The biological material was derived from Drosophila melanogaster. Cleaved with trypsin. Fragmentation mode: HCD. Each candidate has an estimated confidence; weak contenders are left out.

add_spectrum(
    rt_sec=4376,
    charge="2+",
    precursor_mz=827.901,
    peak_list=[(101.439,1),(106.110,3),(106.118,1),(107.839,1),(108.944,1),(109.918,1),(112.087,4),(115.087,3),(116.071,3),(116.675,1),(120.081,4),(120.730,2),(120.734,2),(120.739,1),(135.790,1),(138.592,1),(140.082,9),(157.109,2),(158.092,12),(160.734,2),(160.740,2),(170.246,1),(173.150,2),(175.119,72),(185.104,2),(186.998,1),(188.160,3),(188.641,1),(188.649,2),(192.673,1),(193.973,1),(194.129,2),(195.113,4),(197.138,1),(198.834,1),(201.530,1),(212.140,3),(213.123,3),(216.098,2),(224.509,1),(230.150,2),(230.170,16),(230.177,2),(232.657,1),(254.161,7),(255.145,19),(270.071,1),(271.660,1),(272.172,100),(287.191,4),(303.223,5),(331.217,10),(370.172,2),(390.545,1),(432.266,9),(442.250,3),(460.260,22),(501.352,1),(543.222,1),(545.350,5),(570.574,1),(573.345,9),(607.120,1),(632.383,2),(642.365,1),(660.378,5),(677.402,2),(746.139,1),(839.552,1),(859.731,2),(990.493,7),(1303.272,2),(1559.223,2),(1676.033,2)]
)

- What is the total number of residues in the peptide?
  The peptide is 12 residues long.

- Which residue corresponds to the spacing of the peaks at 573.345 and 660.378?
  gap=87.033; residue=serine (S); residue mass=87.032

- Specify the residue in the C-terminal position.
  Arginine, symbol R.

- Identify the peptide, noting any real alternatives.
    (+229.16)-TELSQSDMFDPR	99%

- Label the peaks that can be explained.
  112.087 → imm(R-NH3)
120.081 → imm(F)
157.109 → y1-H2O
158.092 → y1-NH3
175.119 → y1
216.098 → SQ internal
230.170 → whole tag
254.161 → y2-H2O
255.145 → y2-NH3
272.172 → y2
303.223 → a1
331.217 → b1
370.172 → y3-NH3
432.266 → a2
442.250 → b2-H2O
460.260 → b2
545.350 → a3
573.345 → b3
632.383 → a4
642.365 → b4-H2O
660.378 → b4
990.493 → b7

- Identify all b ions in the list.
  b1, b2, b3, b4 and b7.